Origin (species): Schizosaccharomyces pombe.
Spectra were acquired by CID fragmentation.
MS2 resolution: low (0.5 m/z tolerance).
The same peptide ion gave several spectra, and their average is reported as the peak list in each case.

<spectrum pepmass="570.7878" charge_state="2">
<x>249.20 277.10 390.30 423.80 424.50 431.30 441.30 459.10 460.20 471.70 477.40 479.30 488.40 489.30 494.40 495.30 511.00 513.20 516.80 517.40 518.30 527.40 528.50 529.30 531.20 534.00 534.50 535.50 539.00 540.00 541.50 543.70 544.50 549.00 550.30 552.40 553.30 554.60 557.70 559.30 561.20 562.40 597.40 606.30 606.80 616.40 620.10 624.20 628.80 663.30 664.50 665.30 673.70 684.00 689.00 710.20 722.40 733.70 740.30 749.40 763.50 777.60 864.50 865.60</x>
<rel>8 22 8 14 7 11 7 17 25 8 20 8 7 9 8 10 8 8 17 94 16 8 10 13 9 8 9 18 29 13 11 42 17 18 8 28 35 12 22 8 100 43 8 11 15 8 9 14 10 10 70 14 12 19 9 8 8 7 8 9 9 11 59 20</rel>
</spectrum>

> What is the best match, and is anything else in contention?
FESLFGPTSR 99%

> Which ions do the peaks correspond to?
{"a2": 249.20, "b2": 277.10, "b4-H2O": 459.10, "y4": 460.20, "b4": 477.40, "y5": 517.40, "y5 isotope": 518.30, "b5-H2O": 606.30, "b5": 624.20, "b6-H2O": 663.30, "y6": 664.50, "y7": 777.60, "y8": 864.50, "y8 isotope": 865.60}

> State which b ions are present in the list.
b2, b4 and b5.

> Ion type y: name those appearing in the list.
y4, y5, y6, y7 and y8.